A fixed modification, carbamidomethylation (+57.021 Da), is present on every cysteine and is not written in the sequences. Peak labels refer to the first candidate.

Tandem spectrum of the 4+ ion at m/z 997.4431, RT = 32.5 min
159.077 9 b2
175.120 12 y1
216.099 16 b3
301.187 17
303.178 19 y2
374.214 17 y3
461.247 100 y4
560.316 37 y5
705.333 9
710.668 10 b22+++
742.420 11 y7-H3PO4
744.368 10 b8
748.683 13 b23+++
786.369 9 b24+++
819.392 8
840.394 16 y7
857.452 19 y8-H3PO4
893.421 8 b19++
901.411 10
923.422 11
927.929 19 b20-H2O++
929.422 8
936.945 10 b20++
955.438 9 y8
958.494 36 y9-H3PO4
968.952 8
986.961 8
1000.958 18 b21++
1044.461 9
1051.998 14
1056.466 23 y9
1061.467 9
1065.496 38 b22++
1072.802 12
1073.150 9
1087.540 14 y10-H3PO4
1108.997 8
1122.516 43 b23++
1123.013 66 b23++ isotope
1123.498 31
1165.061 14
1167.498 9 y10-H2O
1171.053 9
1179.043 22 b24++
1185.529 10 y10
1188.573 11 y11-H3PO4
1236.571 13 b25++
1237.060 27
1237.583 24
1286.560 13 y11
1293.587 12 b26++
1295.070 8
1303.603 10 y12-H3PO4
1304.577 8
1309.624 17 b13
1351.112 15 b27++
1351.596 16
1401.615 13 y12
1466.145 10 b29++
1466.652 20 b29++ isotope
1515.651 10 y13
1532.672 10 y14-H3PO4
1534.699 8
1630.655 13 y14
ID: TGGIGDSRPPSFHPHAGGGSQENLDNDTETDS[+79.9663]LVSAQR (prob. 99%)
Molecular formula: C160H249N52O66P | Cleavages seen: 22 of 37 | Protein's organism: Homo sapiens | Observed mass: 3985.743 Da

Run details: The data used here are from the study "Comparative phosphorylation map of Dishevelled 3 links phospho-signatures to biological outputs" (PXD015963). The material is from Homo sapiens. Recorded for this sample: strain: HEK293T; material: cells, anti-FLAG immunoprecipitate (DVL3 gel band); genotype: FLAG-DVL3 overexpression; treatment: CK2α co-expression; extract: unenriched digest. The protease here was trypsin. Instrument: LTQ Orbitrap Elite, HCD.